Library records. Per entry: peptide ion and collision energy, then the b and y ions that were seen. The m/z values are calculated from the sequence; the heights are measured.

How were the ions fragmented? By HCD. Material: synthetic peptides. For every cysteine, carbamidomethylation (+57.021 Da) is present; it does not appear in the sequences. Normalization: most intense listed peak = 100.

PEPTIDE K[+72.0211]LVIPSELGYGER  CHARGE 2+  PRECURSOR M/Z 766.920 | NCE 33
175.1190 6 y(1)
314.2074 32 b(2)
361.1830 1 y(3)
413.2758 52 b(3)
504.2433 4 y(9) 2+
524.2463 1 y(4)
526.3599 3 b(4)
560.7853 1 y(10) 2+
581.2678 3 y(5)
694.3519 5 y(6)
823.3945 1 y(7)
910.4265 4 y(8)
1007.4792 100 y(9)
1120.5634 24 y(10)
1219.6317 27 y(11)
1332.7158 3 y(12)

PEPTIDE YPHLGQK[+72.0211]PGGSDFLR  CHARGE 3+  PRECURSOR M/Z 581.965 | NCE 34
175.1190 19 y(1)
261.1234 2 b(2)
288.2030 3 y(2)
398.1823 8 b(3)
424.7167 24 y(8) 2+
435.2714 18 y(3)
448.7349 2 b(7) 2+
511.2664 7 b(4)
524.7747 1 y(9) 2+
550.2984 8 y(4)
554.2827 2 b(10) 2+
568.2878 3 b(5)
637.3304 5 y(5)
694.3519 15 y(6)
696.3464 15 b(6)
742.3862 1 y(13) 2+
751.3734 43 y(7)
848.4261 100 y(8)
896.4625 9 b(7)

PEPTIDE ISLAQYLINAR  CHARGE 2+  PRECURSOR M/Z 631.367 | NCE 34
175.1190 18 y(1)
201.1234 58 b(2)
314.2074 19 b(3)
360.1990 23 y(3)
473.2831 45 y(4)
586.3671 56 y(5)
749.4304 79 y(6)
877.4890 89 y(7)
948.5261 100 y(8)
1061.6102 28 y(9)
1148.6422 38 y(10)

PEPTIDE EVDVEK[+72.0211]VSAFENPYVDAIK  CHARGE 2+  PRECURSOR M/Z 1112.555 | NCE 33
147.1128 18 y(1)
229.1183 22 b(2)
260.1969 10 y(2)
331.2340 20 y(3)
344.1452 65 b(3)
443.2137 25 b(4)
446.2609 35 y(4)
545.3293 22 y(5)
572.2562 12 b(5)
772.3723 22 b(6)
805.4454 86 y(7)
919.4883 38 y(8)
1048.5310 29 y(9)
1195.5994 30 y(10)
1266.6365 25 y(11)
1353.6685 100 y(12)
1452.7369 36 y(13)
1652.8530 13 y(14)

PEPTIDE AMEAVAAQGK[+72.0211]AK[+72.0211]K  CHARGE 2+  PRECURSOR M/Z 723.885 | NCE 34
147.1128 7 y(1)
203.0849 44 b(2)
332.1275 45 b(3)
347.2289 22 y(2)
402.2347 1 y(6) 2+
403.1646 38 b(4)
418.2660 23 y(3)
437.7533 1 y(7) 2+
473.2718 1 y(8) 2+
502.2330 8 b(5)
515.2553 1 b(10) 2+
522.8060 1 y(9) 2+
573.2701 5 b(6)
618.3821 8 y(4)
644.3073 2 b(7)
675.4036 40 y(5)
803.4622 21 y(6)
829.3873 1 b(9)
874.4993 57 y(7)
945.5364 100 y(8)
1029.5033 1 b(10)
1044.6047 34 y(9)
1115.6418 20 y(10)
1244.6844 12 y(11)

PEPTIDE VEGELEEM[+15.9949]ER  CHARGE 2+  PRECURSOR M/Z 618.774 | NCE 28
175.1190 3 y(1)
229.1183 56 b(2)
286.1397 12 b(3)
304.1616 3 y(2)
411.6867 7 y(6) 2+
415.1823 13 b(4)
451.1969 6 y(3)
504.7188 4 y(8) 2+
528.2664 3 b(5)
569.2401 7 y(9) 2+
580.2396 21 y(4)
657.3090 2 b(6)
709.2821 39 y(5)
822.3662 41 y(6)
933.3870 1 b(8)
951.4088 7 y(7)
1008.4302 100 y(8)
1137.4729 14 y(9)

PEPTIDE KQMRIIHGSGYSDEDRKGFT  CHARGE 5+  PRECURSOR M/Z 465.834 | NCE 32
120.0655 82 y(1)
267.1339 7 y(2)
303.1813 22 b(7) 3+
304.6794 36 y(5) 2+
322.1885 8 b(8) 3+
351.1992 5 b(9) 3+
362.1928 35 y(6) 2+
370.2063 4 b(10) 3+
385.7389 8 b(6) 2+
406.5193 3 y(10) 3+
426.7141 58 y(7) 2+
452.2504 5 y(4)
454.2684 14 b(7) 2+
454.5371 7 y(12) 3+
482.7791 9 b(8) 2+
484.2276 22 y(8) 2+
519.2306 9 y(14) 3+
526.2951 8 b(9) 2+
527.7437 100 y(9) 2+
554.8058 35 b(10) 2+
608.3515 14 y(5)
609.2753 23 y(10) 2+
636.3375 15 b(11) 2+
637.7860 54 y(11) 2+
681.3021 15 y(12) 2+
709.8127 20 y(13) 2+
723.3784 23 y(6)
737.3670 15 b(13) 2+
770.4705 7 b(6)
852.4210 12 y(7)
967.4479 9 y(8)
1054.4800 12 y(9)

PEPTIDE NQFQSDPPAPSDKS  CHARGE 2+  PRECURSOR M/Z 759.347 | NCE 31
234.1448 3 y(2)
243.1088 38 b(2)
349.1718 4 y(3)
390.1772 16 b(3)
436.2038 2 y(4)
518.2358 4 b(4)
533.2566 47 y(5)
604.2937 3 y(6)
605.2678 2 b(5)
701.3464 12 y(7)
720.2947 4 b(6)
798.3992 100 y(8)
913.4261 2 y(9)
985.4374 7 b(9)
1000.4582 9 y(10)
1128.5167 8 y(11)
1275.5852 15 y(12)